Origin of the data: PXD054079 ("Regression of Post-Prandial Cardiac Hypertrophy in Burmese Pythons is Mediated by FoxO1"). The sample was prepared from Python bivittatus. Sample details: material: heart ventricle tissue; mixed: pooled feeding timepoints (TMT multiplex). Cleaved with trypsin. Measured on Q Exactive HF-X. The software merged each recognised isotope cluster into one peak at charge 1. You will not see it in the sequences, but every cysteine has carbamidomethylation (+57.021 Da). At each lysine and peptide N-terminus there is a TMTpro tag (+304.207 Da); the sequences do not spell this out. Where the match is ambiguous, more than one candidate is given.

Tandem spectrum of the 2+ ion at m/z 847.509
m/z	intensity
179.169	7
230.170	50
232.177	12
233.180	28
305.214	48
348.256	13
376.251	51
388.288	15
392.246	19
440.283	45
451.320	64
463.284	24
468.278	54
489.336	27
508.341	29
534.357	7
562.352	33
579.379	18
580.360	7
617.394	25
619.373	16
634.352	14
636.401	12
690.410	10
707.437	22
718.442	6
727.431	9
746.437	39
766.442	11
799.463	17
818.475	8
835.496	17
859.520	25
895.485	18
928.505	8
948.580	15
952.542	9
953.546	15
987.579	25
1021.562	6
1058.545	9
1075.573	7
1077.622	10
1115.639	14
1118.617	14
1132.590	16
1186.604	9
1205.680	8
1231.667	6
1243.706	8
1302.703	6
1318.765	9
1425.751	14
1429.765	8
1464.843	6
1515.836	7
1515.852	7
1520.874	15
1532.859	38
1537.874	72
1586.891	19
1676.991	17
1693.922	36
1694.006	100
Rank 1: ALQELQQQK
Reliability: very strong
PTMs: only the fixed ones | Elemental formula: C62[13C]14H130N16[15N]4O22 | Matched intensity: 45% | Cleavages seen: 8 of 8 | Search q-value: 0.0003 | Protein's organism: Python bivittatus | Observed mass: 1693.003 Da
Annotation:
179.169	7	none
230.170	50	none
232.177	12	none
233.180	28	none
305.214	48	intact tag
348.256	13	a(1)
376.251	51	b(1)
388.288	15	none
392.246	19	none
440.283	45	none
451.320	64	y(1)
463.284	24	none
468.278	54	none
489.336	27	b(2)
508.341	29	none
534.357	7	none
562.352	33	y(2)-NH3
579.379	18	y(2)
580.360	7	none
617.394	25	b(3)
619.373	16	none
634.352	14	none
636.401	12	none
690.410	10	y(3)-NH3
707.437	22	y(3)
718.442	6	a(4)
727.431	9	none
746.437	39	b(4)
766.442	11	none
799.463	17	none
818.475	8	y(4)-NH3
835.496	17	y(4)
859.520	25	b(5)
895.485	18	none
928.505	8	none
948.580	15	y(5)
952.542	9	none
953.546	15	none
987.579	25	b(6)
1021.562	6	none
1058.545	9	none
1075.573	7	none
1077.622	10	y(6)
1115.639	14	b(7)
1118.617	14	none
1132.590	16	none
1186.604	9	none
1205.680	8	y(7)
1231.667	6	none
1243.706	8	b(8)
1302.703	6	none
1318.765	9	y(8)
1425.751	14	none
1429.765	8	none
1464.843	6	none
1515.836	7	none
1515.852	7	none
1520.874	15	none
1532.859	38	none
1537.874	72	none
1586.891	19	none
1676.991	17	none
1693.922	36	none
1694.006	100	p